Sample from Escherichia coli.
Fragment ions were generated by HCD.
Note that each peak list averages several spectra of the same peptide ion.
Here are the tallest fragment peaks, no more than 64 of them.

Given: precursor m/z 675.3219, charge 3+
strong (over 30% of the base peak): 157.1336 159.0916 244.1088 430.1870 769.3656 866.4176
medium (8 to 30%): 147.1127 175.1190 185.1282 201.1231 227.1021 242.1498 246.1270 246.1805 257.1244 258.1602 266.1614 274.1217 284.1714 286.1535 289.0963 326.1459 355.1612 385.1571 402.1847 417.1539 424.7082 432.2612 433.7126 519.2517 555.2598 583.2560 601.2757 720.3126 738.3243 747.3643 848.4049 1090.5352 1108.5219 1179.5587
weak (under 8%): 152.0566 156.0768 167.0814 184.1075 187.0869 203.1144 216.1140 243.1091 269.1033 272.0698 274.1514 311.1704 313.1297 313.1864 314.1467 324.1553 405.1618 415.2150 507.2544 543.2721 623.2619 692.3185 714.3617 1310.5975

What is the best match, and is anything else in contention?
AIGAQC(cam)IMAGGQPPEQMHK (almost certain)

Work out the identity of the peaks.
y1 147.1127, y2 284.1714, y3 415.2150, y4 543.2721, y6 769.3656, y7 866.4176, y7++ 433.7126, y10 1108.5219, y11 1179.5587, y12 1310.5975, b2 185.1282, b3 242.1498, b4 313.1864, b6 601.2757, b7 714.3617, y2-H2O 266.1614, y7-H2O 848.4049, y7-H2O++ 424.7082, a2 157.1336, PE internal 227.1021, GGQ internal 243.1091, C(cam)I-CO internal 246.1270, GAQ internal 257.1244, MH internal 269.1033, C(cam)I internal 274.1217, QC(cam) internal 289.0963, AGGQ internal 314.1467, PPE internal 324.1553, PEQ internal 355.1612, QC(cam)I internal 402.1847, C(cam)IM internal 405.1618, GAQC(cam) internal 417.1539, PPEQM internal 583.2560, PEQMH internal 623.2619, PPEQMH internal 720.3126

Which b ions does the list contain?
b2, b3, b4, b6 and b7.